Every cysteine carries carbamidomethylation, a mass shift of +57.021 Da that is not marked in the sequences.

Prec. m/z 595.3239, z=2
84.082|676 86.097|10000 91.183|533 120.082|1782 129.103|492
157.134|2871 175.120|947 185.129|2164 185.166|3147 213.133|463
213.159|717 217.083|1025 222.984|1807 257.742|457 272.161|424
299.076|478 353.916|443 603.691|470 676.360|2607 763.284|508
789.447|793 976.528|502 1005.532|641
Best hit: LASEIGTITER (confidence 99%)
Mods: none
Molecular formula: C50H88N14O19
Theoretical neutral mass: 1188.6350 Da
Precursor error: -1.5 ppm
Intensity explained: 63%
Species: Sordaria macrospora
Neutral mass: 1188.633 Da
Matched peaks: 86.10 immonium L/I, 157.13 a2+, 676.36 y6+, 185.13 b2+, 217.08 int SE, 175.12 y1+, 789.45 y7+, 1005.53 y9+, 272.16 b3+

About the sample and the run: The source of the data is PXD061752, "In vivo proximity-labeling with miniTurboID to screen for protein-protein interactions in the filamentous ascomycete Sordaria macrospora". Sample species: Sordaria macrospora. Experimental condition: material: mycelium, biotin affinity-enriched proteins; medium: Biomalt maize medium. enzyme=trypsin. Measurements were performed with Q Exactive HF as the instrument. Charge deconvolution was applied to those fragments whose charge was readable.